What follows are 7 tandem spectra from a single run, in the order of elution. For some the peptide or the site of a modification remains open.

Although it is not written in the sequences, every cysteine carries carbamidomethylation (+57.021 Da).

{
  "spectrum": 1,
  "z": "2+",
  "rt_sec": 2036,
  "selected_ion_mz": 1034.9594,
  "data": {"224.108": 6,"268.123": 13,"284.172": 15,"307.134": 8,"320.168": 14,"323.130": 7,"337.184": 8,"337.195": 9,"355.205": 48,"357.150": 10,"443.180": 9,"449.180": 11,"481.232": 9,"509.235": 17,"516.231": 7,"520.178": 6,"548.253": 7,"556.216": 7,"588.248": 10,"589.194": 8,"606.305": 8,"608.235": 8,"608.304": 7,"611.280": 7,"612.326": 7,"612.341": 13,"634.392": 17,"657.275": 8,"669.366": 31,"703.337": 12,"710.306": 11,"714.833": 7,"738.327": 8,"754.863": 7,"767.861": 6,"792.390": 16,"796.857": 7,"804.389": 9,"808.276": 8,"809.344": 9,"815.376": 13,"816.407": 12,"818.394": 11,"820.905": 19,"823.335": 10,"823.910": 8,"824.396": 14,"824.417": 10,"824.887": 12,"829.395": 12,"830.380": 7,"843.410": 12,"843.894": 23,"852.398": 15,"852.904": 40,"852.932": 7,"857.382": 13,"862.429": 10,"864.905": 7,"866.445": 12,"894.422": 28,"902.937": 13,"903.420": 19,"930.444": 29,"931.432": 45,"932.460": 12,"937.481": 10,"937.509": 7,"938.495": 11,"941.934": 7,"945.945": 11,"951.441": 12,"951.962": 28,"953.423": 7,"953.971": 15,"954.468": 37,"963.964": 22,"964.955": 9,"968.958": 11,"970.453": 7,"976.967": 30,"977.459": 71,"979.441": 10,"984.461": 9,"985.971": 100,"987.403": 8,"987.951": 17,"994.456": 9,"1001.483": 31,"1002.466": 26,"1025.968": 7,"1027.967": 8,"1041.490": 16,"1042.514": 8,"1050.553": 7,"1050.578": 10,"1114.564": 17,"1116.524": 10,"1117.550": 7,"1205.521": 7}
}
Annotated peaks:
mz,ion
985.97,parent-H3PO4 2+
355.21,y(3)
1001.48,y(10)
669.37,y(7)
930.44,y(9)
894.42,y(18)-NH3 2+
843.89,y(17)-NH3 2+
1114.56,y(11)
509.24,b(6)-H3PO4
1041.49,b(11)-H3PO4
852.40,y(17) 2+
284.17,y(2)
857.38,b(9)-H3PO4
902.94,y(18) 2+
612.34,y(6)
815.38,y(16)-NH3 2+
843.41,y(17)-H2O 2+
816.41,y(8)
866.45,y(9)-CH4SO
710.31,b(8)-H3PO4
937.48,y(10)-CH4SO
824.42,y(16) 2+ isotope
337.20,y(3)-H2O
984.46,y(10)-NH3
823.91,y(16) 2+
589.19,b(6)-H2O
808.28,b(8)
970.45,b(10)-H3PO4
1025.97,parent-H2O 2+
520.18,b(5)
Top hit: S[+79.9663]PTGPSNSFLANM[+15.9949]GGTVAHK
Conf.: high
Modifications: phosphorylation on S1 and oxidation on M13 | Precursor mass error: -2.1 ppm | Share of listed intensity explained: 38% | Bonds covered: 13 of 19

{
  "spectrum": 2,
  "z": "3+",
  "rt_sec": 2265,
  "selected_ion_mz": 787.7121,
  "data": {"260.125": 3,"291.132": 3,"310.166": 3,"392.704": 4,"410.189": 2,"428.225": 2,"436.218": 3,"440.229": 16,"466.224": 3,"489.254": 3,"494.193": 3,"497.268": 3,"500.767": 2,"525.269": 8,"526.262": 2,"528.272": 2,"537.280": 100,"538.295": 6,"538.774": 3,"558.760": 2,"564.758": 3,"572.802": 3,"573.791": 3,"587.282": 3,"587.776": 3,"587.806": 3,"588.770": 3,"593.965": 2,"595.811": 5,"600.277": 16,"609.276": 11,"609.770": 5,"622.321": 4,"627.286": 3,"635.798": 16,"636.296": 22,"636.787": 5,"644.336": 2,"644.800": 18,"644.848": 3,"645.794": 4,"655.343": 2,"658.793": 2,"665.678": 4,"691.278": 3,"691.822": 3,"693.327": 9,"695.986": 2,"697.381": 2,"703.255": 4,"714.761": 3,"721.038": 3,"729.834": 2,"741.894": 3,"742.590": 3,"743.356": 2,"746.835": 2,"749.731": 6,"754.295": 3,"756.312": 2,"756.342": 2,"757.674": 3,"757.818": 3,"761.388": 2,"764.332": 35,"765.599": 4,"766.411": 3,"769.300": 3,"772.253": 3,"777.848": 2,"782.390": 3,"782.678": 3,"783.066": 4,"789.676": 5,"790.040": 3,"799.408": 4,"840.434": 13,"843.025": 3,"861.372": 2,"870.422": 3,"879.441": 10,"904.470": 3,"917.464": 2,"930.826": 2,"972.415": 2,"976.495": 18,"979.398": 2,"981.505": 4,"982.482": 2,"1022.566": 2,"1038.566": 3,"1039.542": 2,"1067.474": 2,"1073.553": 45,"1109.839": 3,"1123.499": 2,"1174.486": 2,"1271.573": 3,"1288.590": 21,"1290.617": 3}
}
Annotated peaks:
mz,ion
537.28,y(10) 2+
1073.55,y(10)
764.33,b(6)
636.30,b(12)-NH3 2+
1288.59,b(12)
644.80,b(12) 2+
976.50,y(9)
600.28,b(11)-H2O 2+
635.80,b(12)-H2O 2+
440.23,y(8) 2+
609.28,b(11) 2+
879.44,y(8)
693.33,b(13) 2+
525.27,internal-PPSATA
595.81,b(12)-H3PO4 2+
799.41,y(16) 2+
1271.57,b(12)-NH3
782.39,y(7)
904.47,y(18) 2+
572.80,y(11) 2+
260.13,internal-SAT
741.89,y(15)-H2O 2+
558.76,b(10) 2+
861.37,b(7)
644.34,b(13)-H3PO4 2+
Top hit: T[+79.9663]RSEPLPPSATAPPPPGPMQPR
Conf.: low
Close rivals: TRS[+79.9663]EPLPPSATAPPPPGPMQPR - low
The site of the modification is ambiguous.

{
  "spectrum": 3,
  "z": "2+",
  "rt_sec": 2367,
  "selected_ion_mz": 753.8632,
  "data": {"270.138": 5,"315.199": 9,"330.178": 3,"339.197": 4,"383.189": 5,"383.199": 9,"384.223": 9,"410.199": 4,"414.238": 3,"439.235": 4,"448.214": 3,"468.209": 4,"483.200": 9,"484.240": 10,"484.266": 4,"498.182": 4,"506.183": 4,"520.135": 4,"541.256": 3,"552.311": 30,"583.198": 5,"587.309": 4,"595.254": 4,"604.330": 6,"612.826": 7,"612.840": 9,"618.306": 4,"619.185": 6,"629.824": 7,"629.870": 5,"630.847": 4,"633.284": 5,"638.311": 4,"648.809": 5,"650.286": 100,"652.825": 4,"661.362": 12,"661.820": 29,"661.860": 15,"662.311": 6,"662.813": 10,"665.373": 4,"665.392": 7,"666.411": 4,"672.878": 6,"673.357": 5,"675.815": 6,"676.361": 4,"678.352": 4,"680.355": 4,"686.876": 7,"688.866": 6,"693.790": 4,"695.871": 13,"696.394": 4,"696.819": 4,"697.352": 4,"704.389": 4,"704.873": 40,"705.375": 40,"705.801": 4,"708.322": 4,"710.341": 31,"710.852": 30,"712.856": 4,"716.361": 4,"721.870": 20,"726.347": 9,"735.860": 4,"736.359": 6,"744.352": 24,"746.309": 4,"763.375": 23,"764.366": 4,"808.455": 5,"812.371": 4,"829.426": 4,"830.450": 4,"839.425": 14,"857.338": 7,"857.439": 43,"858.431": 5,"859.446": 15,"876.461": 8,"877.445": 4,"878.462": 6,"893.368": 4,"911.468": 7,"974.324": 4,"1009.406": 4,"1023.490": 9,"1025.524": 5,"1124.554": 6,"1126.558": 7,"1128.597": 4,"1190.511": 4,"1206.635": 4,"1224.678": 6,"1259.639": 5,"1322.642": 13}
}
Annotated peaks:
mz,ion
650.29,y(6)
857.44,b(8)
705.38,parent-H3PO4 2+ isotope
704.87,parent-H3PO4 2+
710.34,y(13) 2+
552.31,y(6)-H3PO4
661.82,y(12) 2+
744.35,b(7)
763.38,y(7)
661.86,y(13)-H3PO4 2+ isotope
859.45,y(8)-NH3
839.43,b(8)-H2O
1322.64,y(12)
661.36,y(13)-H3PO4 2+
484.24,b(5)
1023.49,y(9)
315.20,y(3)
726.35,b(7)-H2O
384.22,y(4)-H3PO4
612.84,y(12)-H3PO4 2+
876.46,y(8)
665.39,y(7)-H3PO4
629.82,y(12)-CH4SO 2+
1124.55,y(10)
1224.68,y(12)-H3PO4
383.19,b(4)
673.36,internal-PTTM[+15.9949]LL
1025.52,b(10)
858.43,y(8)-H2O
678.35,y(13)-CH4SO 2+
680.36,b(7)-CH4SO
716.36,a(7)
652.83,y(12)-H2O 2+
Top hit: SPPTTM[+15.9949]LLPAS[+79.9663]PAK
Conf.: very high
Modifications: oxidation on M6 and phosphorylation on S11 | Precursor mass error: -5.5 ppm | Share of listed intensity explained: 60% | Bonds covered: 9 of 13

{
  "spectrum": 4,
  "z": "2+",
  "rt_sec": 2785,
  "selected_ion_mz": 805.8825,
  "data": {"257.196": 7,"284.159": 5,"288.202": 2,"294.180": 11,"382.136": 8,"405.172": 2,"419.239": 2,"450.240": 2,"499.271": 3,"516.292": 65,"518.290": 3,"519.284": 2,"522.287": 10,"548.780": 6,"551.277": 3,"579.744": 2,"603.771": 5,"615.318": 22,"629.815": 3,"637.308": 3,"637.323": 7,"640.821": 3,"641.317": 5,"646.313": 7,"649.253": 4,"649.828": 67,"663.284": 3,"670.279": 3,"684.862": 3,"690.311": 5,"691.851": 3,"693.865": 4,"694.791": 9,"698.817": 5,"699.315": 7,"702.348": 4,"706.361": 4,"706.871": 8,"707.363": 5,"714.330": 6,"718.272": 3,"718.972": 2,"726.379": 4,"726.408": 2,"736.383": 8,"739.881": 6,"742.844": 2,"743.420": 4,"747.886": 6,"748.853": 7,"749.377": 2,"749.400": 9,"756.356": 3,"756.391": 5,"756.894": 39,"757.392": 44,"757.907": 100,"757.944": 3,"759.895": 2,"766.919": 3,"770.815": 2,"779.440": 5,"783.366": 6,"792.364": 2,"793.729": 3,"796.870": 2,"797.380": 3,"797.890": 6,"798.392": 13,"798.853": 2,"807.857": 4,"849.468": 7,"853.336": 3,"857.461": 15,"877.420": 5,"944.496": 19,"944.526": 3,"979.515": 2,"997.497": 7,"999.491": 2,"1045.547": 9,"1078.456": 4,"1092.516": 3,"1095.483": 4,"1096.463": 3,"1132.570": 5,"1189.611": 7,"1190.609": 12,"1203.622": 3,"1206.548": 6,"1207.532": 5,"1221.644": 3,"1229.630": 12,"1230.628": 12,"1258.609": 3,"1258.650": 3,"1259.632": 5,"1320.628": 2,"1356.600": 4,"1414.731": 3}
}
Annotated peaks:
mz,ion
649.83,y(12)-H3PO4 2+
516.29,y(4)
757.39,parent-H3PO4 2+ isotope
756.89,parent-H3PO4 2+
615.32,y(11) 2+
944.50,y(8)
857.46,y(7)
1230.63,y(11) isotope
1229.63,y(11)
1045.55,y(9)
382.14,b(3)
699.32,y(12) 2+ isotope
997.50,b(10)-H3PO4
690.31,y(12)-NH3 2+
284.16,b(3)-H3PO4
698.82,y(12) 2+
1132.57,y(10)
706.36,y(13)-H3PO4 2+
743.42,y(6)
1095.48,b(10)
649.25,b(6)-H2O
1078.46,b(10)-NH3
499.27,y(4)-NH3
797.38,parent-NH3 2+
796.87,parent-H2O 2+
726.41,y(6)-NH3
419.24,y(3)
Top hit: TIS[+79.9663]PSTSNNIPLMR
Conf.: very high
Modifications: phosphorylation on S3 | Precursor mass error: -1.9 ppm | Share of listed intensity explained: 47% | Bonds covered: 9 of 13

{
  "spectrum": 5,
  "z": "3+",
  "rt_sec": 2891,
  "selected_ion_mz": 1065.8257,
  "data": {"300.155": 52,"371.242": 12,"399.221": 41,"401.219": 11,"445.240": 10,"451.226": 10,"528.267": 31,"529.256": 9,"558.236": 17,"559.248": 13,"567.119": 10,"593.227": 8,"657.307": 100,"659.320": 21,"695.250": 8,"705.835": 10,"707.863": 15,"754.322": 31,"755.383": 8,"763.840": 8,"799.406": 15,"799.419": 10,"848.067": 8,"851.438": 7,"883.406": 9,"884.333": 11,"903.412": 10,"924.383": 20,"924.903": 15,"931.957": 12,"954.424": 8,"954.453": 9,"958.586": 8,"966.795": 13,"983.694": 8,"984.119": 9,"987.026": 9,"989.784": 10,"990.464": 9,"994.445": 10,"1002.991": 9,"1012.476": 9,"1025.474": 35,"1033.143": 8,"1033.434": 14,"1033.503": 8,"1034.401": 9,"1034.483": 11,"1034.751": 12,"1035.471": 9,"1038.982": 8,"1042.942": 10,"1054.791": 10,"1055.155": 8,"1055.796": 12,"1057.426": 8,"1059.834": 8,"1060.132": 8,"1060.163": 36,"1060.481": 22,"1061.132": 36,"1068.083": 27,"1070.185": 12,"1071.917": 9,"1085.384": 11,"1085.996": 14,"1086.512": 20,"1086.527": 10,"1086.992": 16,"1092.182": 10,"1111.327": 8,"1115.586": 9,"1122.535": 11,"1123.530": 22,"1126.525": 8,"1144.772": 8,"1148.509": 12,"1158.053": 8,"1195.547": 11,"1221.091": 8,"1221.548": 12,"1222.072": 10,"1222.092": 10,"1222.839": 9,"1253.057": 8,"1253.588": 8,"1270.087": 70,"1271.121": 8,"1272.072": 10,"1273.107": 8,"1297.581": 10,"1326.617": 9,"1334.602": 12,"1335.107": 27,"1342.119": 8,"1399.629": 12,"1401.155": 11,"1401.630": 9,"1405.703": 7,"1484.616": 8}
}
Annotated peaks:
mz,ion
657.31,b(6)
1270.09,y(24) 2+
300.16,b(3)
399.22,b(4)
1060.16,parent-NH3 3+
1025.47,b(10)
528.27,b(5)
754.32,y(13) 2+
1335.11,y(25) 2+ isotope
924.38,y(17) 2+
1086.00,y(20) 2+
1334.60,y(25) 2+
1148.51,y(22)-NH3 2+
1221.55,y(23) 2+
931.96,y(18)-H3PO4 2+
1122.54,b(11)
989.78,y(28) 3+
451.23,internal-PGPQA
883.41,b(8)
954.45,b(9)
1057.43,y(8)
1059.83,parent-H2O 3+
1221.09,y(24)-H3PO4 2+
1405.70,b(14)
Top hit: VEAVEEPEAAPILGPGEPGPQAPSRT[+79.9663]PS[+79.9663]PR
Conf.: low
Close rivals: VEAVEEPEAAPILGPGEPGPQAPS[+79.9663]RTPS[+79.9663]PR - very low; VEAVEEPEAAPILGPGEPGPQAPS[+79.9663]RT[+79.9663]PSPR - very low
The site of the modification is ambiguous.

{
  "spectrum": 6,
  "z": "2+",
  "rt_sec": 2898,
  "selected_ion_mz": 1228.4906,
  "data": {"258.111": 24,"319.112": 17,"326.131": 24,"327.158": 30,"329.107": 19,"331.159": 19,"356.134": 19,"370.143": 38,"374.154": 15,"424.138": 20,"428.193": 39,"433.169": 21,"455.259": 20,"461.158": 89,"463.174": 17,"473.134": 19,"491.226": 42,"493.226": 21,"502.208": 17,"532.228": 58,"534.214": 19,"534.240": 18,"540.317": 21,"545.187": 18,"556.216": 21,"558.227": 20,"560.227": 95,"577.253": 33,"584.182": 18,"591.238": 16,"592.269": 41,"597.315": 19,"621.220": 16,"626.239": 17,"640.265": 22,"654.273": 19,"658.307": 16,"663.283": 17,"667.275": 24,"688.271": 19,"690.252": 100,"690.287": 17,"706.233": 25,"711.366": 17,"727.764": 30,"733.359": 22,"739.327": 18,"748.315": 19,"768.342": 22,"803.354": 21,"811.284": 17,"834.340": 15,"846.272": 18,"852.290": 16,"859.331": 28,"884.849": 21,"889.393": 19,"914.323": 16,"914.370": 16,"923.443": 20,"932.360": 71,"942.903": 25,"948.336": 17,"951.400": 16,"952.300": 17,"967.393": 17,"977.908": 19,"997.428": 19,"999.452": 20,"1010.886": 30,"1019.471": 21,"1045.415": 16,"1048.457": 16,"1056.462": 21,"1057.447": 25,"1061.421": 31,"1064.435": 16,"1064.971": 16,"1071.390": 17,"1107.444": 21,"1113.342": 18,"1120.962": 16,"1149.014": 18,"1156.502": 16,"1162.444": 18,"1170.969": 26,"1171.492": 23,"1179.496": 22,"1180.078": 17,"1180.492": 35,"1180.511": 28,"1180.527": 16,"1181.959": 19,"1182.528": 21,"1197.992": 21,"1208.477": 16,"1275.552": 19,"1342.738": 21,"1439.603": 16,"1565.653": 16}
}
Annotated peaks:
mz,ion
690.25,y(5)
560.23,b(4)
461.16,b(3)
532.23,a(4)
491.23,y(4)-H3PO4
592.27,y(5)-H3PO4
1061.42,y(8)
859.33,b(7)-NH3
1179.50,parent-H3PO4 2+
433.17,a(3)
884.85,y(14) 2+
329.11,b(2)-H2O
502.21,internal-CNVQ
1208.48,y(9)
914.37,y(7)-H2O
Top hit: WCNVQSTQDEFEELTM[+15.9949]S[+79.9663]QK
Conf.: high
Modifications: oxidation on M16 and phosphorylation on S17 | Precursor mass error: -1.7 ppm | Share of listed intensity explained: 26% | Bonds covered: 6 of 18

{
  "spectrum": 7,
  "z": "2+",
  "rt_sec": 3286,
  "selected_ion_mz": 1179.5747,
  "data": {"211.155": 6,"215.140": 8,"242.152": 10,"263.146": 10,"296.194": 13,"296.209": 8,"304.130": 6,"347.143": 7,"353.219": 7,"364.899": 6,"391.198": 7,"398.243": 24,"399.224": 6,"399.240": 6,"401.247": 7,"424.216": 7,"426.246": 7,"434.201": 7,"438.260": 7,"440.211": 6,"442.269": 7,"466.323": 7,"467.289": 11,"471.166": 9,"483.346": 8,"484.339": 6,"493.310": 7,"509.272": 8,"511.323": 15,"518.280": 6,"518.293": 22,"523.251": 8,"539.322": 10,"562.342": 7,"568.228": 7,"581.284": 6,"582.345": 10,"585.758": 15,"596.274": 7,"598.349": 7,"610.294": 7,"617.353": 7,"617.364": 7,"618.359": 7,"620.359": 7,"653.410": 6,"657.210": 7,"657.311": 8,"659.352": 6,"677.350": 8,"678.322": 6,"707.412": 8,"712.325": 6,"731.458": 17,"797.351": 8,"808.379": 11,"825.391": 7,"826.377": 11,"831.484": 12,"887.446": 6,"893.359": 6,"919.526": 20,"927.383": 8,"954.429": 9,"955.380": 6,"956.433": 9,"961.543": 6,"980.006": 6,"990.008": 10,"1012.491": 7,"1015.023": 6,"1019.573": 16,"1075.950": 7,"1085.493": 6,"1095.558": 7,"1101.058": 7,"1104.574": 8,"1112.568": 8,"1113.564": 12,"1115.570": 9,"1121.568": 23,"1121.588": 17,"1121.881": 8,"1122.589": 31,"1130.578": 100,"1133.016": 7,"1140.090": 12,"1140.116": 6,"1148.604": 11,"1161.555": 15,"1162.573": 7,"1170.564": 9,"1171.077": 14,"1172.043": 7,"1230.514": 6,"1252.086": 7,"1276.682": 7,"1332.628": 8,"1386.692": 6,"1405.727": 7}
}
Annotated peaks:
mz,ion
1130.58,parent-H3PO4 2+
398.24,b(4)-H2O
518.29,y(4)
1019.57,y(9)
511.32,b(5)-H2O
1171.08,parent-NH3 2+
831.48,y(7)
1148.60,y(10)
954.43,b(8)
1170.56,parent-H2O 2+
1112.57,b(10)-H3PO4
1276.68,y(11)
598.35,b(6)-H3PO4
825.39,b(7)
617.36,y(5)
678.32,b(6)-H2O
399.22,b(4)-NH3
Top hit: KSSLLS[+79.9663]EEQQETSTLVETIR
Conf.: very low
Close rivals: KS[+79.9663]SLLSEEQQETSTLVETIR - very low; KSS[+79.9663]LLSEEQQETSTLVETIR - very low
The site of the modification is ambiguous.

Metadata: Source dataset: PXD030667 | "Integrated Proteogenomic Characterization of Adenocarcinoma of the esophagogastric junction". The sample analysed here came from Homo sapiens. Proteogenomic study of adenocarcinoma of the esophagogastric junction (AEG), profiling the proteome and phosphoproteome of tumor tissues and paired normal adjacent tissues from 103 untreated patients. Tumor versus normal differences and proteomic subtypes of tumors were examined. Tissue ground in liquid nitrogen, Triton X-100 lysis, TCA precipitation, trypsin digestion; IMAC phosphopeptide enrichment for phosphoproteome; nanoElute nanoLC on 25 cm C18 column, timsTOF Pro in PASEF mode. Peptides were produced with trypsin as the protease.